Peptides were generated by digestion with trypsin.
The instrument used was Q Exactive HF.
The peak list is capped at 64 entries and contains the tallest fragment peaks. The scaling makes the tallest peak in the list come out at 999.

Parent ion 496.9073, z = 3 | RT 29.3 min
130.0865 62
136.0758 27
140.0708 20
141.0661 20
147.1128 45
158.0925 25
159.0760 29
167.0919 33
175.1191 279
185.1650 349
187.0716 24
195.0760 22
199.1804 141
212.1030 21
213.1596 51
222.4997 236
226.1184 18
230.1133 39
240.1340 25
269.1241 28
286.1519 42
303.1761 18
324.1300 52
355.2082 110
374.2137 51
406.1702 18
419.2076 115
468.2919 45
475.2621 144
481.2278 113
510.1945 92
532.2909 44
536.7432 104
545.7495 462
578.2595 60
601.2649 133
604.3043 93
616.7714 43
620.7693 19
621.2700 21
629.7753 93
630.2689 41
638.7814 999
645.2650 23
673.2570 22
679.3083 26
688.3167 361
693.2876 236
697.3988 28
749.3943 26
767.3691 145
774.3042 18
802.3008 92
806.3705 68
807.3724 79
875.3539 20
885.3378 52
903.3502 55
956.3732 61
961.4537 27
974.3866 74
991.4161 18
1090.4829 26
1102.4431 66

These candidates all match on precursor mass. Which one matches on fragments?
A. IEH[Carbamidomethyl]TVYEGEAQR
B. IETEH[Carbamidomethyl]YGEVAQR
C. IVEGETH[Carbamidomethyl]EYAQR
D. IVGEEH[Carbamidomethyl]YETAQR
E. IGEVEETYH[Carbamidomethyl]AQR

IVGEEH[Carbamidomethyl]YETAQR (D). Looking at matched b and y ions, we get 4 for A, 4 for B, 10 for C, 13 for D and 8 for E.

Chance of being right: 90%
Annotation:
- Imm-Y, 136.08
- y1-NH3, 158.09
- GE-CO internal, 159.08
- y1, 175.12
- a2, 185.17
- GE internal, 187.07
- b2, 213.16
- y2-NH3, 286.15
- y2, 303.18
- EH[Carbamidomethyl] internal, 324.13
- y3, 374.21
- y4, 475.26
- y7 2+, 481.23
- GEEH[Carbamidomethyl] internal, 510.19
- y8-H2O 2+, 536.74
- y8 2+, 545.75
- y9-H2O 2+, 601.26
- y5, 604.30
- y10-H2O 2+, 629.78
- y10-NH3 2+, 630.27
- y10 2+, 638.78
- y11-H2O 2+, 679.31
- y11 2+, 688.32
- y6, 767.37
- y7, 961.45
- y8, 1090.48